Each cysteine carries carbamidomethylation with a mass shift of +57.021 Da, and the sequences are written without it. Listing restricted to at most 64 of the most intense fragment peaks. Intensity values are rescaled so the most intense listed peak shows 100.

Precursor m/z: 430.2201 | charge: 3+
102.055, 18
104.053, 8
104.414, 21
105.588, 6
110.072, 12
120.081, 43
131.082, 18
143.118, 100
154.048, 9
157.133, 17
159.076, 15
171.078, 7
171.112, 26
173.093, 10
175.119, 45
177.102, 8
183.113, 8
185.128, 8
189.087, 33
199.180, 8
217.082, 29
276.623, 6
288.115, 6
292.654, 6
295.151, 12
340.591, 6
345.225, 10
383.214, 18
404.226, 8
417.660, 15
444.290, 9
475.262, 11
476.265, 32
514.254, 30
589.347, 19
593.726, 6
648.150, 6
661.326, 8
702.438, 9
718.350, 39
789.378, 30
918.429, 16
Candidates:
  GLLSEAGFMAHR | almost certain, 99%
Modified residues: none; Molecular formula: C56H89N17O16S; Intensity explained: 62%; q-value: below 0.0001; Source protein: Adenylosuccinate lyase (purB, A0ABR4RCY5); Protein's organism: Bordetella bronchiseptica; Order taken from the database: G1-L2, L3-S4, A10-H11
Peak assignments: 102.055 is immonium E; 104.053 is immonium M; 110.072 is immonium H; 120.081 is immonium F; 143.118 is a2; 171.112 is b2; 175.119 is y1; 189.087 is int(SE-CO); 217.082 is int(SE); 295.151 is y2-NH3; 383.214 is y3; 514.254 is y4; 661.326 is y5; 718.350 is y6; 789.378 is y7; 918.429 is y8

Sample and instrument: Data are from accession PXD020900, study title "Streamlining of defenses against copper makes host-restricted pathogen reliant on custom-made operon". Species sampled: Bordetella bronchiseptica. Conditions of this sample: material: cells; medium: Stainer-Scholte medium. Protease for the digest: trypsin. The experiment used Q Exactive as its mass spectrometer.